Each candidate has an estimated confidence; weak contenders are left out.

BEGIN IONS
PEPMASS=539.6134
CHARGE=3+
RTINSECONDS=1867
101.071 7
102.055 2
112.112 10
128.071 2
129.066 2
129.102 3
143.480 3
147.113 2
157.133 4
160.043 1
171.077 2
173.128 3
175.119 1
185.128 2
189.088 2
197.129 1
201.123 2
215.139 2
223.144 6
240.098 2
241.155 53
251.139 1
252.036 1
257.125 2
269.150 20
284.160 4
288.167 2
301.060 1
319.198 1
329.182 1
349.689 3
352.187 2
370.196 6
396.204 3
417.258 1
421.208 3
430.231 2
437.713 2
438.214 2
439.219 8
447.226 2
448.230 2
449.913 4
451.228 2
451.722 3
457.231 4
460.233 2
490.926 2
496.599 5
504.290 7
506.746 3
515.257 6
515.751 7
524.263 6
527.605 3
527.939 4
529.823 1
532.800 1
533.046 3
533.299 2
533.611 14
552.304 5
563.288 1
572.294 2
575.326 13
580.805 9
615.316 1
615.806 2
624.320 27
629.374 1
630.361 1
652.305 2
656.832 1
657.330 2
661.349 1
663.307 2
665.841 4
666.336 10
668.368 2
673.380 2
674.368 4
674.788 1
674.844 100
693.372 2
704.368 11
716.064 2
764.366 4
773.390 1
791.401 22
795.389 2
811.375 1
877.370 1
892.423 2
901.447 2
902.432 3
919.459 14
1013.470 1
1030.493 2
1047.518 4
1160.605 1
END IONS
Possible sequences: {"[+26.0157]-ELTSLQQSEASNRK": "probable"}
Precursor error: +1.1 ppm | Cleavages seen: 11 of 13 | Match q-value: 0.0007 | Protein's organism: Caenorhabditis elegans | Observed mass: 1615.818 Da | Residues the ladder does not order: E1-L2, N12-R13
Identified fragments: 147.113 [y1] | 417.258 [y3] | 504.290 [y4] | 575.326 [y5] | 288.167 [y5++] | 704.368 [y6] | 791.401 [y7] | 396.204 [y7++] | 919.459 [y8] | 460.233 [y8++] | 1047.518 [y9] | 524.263 [y9++] | 1160.605 [y10] | 580.805 [y10++] | 624.320 [y11++] | 674.844 [y12++] | 269.150 [b2] | 370.196 [b3] | 457.231 [b4] | 129.102 [y1-H2O] | 773.390 [y7-H2O] | 901.447 [y8-H2O] | 902.432 [y8-NH3] | 451.228 [y8-H2O++] | 451.722 [y8-NH3++] | 1030.493 [y9-NH3] | 515.257 [y9-H2O++] | 515.751 [y9-NH3++] | 572.294 [y10-NH3++] | 615.316 [y11-H2O++] | 615.806 [y11-NH3++] | 665.841 [y12-H2O++] | 666.336 [y12-NH3++] | 251.139 [b2-H2O] | 352.187 [b3-H2O] | 439.219 [b4-H2O] | 552.304 [b5-H2O] | 128.071 [a1] | 241.155 [a2] | 533.611 [p-H2O+++] | 171.077 [internal TS-H2O] | 173.128 [internal SL-CO] | 189.088 [internal TS] | 197.129 [internal LT-H2O] | 201.123 [internal SL] | 215.139 [internal LT] | 257.125 [internal QQ] | 329.182 [internal SLQ] | 430.231 [internal TSLQ] | 101.071 [imm Q] | 102.055 [imm E]

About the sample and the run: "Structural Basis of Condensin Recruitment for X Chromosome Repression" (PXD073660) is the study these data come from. The sample originates from Caenorhabditis elegans. Experimental condition: treatment: BS3 cross-linking; dose: 0.5 mM BS3; extract: in-gel trypsin digest of cross-linked bands. Digestion protease: trypsin. Measured on Orbitrap Ascend.